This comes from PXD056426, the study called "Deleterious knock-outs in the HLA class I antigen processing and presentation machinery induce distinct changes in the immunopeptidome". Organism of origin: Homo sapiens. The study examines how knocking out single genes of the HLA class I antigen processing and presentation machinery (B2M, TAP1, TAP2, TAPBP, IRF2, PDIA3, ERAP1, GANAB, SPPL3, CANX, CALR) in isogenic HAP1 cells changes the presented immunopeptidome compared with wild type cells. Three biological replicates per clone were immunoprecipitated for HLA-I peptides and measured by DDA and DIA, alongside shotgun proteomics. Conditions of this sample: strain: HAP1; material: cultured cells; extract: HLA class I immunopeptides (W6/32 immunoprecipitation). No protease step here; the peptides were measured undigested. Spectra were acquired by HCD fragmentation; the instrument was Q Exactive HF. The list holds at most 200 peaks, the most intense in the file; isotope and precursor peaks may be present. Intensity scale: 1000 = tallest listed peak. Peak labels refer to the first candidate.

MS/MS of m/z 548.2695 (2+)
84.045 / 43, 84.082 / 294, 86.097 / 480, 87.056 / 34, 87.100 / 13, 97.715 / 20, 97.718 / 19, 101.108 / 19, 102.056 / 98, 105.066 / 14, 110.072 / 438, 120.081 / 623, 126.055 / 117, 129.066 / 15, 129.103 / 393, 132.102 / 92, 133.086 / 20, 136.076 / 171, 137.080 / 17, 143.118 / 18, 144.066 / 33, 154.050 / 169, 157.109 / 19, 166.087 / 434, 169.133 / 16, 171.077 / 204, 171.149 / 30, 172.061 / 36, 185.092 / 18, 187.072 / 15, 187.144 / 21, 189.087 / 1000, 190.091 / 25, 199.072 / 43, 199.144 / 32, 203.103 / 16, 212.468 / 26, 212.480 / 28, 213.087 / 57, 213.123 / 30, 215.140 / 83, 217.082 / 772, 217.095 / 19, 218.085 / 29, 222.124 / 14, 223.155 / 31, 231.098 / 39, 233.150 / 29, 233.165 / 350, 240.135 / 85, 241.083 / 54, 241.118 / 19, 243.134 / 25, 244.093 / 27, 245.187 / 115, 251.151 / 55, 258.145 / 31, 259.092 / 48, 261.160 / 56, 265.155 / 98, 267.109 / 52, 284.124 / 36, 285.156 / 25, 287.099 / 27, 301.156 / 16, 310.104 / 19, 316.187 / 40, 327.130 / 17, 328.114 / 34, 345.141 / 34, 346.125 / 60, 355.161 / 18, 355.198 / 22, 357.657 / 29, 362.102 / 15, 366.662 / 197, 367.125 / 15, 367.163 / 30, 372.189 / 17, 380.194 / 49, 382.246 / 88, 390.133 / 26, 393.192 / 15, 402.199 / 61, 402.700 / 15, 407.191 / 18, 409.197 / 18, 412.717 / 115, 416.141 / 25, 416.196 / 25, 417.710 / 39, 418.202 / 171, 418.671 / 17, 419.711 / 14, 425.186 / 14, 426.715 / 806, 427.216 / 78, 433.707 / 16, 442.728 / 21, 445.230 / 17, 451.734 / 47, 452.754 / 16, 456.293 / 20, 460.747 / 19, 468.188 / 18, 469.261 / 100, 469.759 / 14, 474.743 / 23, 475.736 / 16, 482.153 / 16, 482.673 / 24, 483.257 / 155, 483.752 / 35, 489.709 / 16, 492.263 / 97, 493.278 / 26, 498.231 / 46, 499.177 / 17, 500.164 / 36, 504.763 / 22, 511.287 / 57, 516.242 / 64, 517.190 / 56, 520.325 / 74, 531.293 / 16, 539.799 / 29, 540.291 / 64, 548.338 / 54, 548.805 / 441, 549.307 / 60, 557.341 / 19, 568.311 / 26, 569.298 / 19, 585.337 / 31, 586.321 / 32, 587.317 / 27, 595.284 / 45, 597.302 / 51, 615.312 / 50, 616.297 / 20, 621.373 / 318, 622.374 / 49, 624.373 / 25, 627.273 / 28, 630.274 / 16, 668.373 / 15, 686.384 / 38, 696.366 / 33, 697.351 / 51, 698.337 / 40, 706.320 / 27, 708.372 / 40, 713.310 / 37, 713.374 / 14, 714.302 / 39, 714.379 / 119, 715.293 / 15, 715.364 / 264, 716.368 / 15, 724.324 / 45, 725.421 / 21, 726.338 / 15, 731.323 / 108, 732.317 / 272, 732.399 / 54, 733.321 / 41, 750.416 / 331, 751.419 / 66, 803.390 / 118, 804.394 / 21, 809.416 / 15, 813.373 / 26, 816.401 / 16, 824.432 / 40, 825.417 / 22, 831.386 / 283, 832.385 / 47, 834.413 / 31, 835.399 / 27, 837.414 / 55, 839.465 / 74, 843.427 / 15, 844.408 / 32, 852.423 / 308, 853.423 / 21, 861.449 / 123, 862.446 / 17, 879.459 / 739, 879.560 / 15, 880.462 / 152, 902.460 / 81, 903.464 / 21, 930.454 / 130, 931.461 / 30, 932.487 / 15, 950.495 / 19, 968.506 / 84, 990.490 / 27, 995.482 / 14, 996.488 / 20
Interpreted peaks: 189.09 (a2) | 217.08 (b2) | 879.46 (y7) | 120.08 (immonium F) | 166.09 (y1) | 750.42 (y6) | 621.37 (y5) | 831.39 (b7) | 732.32 (b6) | 366.66 (b6^2+) | 880.46 (y7 iso1) | 930.45 (b8) | 861.45 (y7-18) | 803.39 (a7) | 102.06 (immonium E) | 265.16 (y2) | 902.46 (a8) | 520.33 (y4) | 751.42 (y6 iso1) | 516.24 (int EETR) | 346.13 (b3) | 213.09 (int ET-18) | 241.08 (int EE-18) | 732.40 (y6-18) | 622.37 (y5 iso1) | 259.09 (int EE) | 832.39 (b7 iso1) | 84.05 (immonium E-18) | 199.07 (b2-18) | 733.32 (b6 iso1) | 231.10 (int ET) | 714.30 (b6-18) | 328.11 (b3-18) | 199.14 (int VV) | 367.16 (b6^2+ iso1) | 171.15 (int VV-28) | 931.46 (b8 iso1) | 357.66 (b6-18^2+) | 218.09 (b2 iso1) | 990.49 (y8-18) | 813.37 (b7-18) | 416.20 (b7^2+) | 190.09 (a2 iso1) | 804.39 (a7 iso1) | 903.46 (a8 iso1) | 456.29 (int TRVV) | 407.19 (b7-18^2+) | 862.45 (y7-18 iso1) | 203.10 (int ET-28) | 715.29 (b6-17)
Assignment: SEEETRVVF (99%)
Modified residues: none; Calculated monoisotopic mass: 1094.5244 Da; Mass error: +0.0 ppm; Backbone bonds with an ion: 7 of 8; Protein: Maternal embryonic leucine zipper kinase (MELK, Q14680); Species: Homo sapiens; Order not shown by the fragments: S1-E2
Probable co-eluting peptide: KENTIEHLL (2+), giving 132.10 (y1) | 245.19 (y2) | 258.15 (b2) | 372.19 (b3) | 382.25 (y3) | 511.29 (y4) | 586.32 (b5) | 624.37 (y5) | 715.36 (b6) | 725.42 (y6) | 839.47 (y7) | 852.42 (b7) | 968.51 (y8)